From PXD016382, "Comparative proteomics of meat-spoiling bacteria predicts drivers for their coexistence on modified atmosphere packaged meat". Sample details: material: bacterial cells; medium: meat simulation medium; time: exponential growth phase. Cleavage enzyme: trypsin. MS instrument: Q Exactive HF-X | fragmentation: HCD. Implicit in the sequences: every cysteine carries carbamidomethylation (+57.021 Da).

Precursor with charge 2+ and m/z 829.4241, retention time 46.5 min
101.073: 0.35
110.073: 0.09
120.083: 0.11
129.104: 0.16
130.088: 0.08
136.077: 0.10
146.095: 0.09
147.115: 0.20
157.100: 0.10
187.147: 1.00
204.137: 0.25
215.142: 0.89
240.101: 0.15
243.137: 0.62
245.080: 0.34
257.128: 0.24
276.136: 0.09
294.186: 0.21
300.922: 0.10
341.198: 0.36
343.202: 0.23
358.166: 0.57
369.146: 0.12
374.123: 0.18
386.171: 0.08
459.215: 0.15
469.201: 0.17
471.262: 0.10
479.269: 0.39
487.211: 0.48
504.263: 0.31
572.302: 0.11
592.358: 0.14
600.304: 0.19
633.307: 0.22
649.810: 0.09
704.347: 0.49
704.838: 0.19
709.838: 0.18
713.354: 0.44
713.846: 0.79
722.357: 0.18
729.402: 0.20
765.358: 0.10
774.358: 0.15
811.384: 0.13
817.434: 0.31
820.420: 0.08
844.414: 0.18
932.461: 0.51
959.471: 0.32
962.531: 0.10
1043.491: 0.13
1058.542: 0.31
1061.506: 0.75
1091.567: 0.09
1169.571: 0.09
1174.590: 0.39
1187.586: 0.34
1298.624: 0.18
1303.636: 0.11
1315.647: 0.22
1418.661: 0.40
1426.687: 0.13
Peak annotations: 147.115: y1, 294.186: y2, 479.269: y4, 592.358: y5, 959.471: y8, 1058.542: y9, 1187.586: y10, 1315.647: y11, 722.357: y12++, 215.142: b2, 343.202: b3, 471.262: b4, 600.304: b5, 129.104: y1-H2O, 130.088: y1-NH3, 1169.571: y10-H2O, 1298.624: y11-NH3, 649.810: y11-NH3++, 1426.687: y12-NH3, 713.354: y12-H2O++, 713.846: y12-NH3++, 187.147: a2, 820.420: prec-H2O++, 257.128: internal-QQ, 276.136: internal-QF, 386.171: internal-QQE, 101.073: Imm-Q, 110.073: Imm-H, 120.083: Imm-F
Possible identities: {"TIQQEVDDHIGQFK": "99%"}
Mods: none | Precursor error: +13.8 ppm | Matched intensity: 47% | Bond coverage: 9 of 13 | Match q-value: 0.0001 | Source protein: Nucleotide pyrophosphohydrolase (CNY62_10600, A0A1D2L5L0) | Neutral mass: 1656.834 Da | Stretches of unproven order: T1-I2, D7-H9, G11-Q12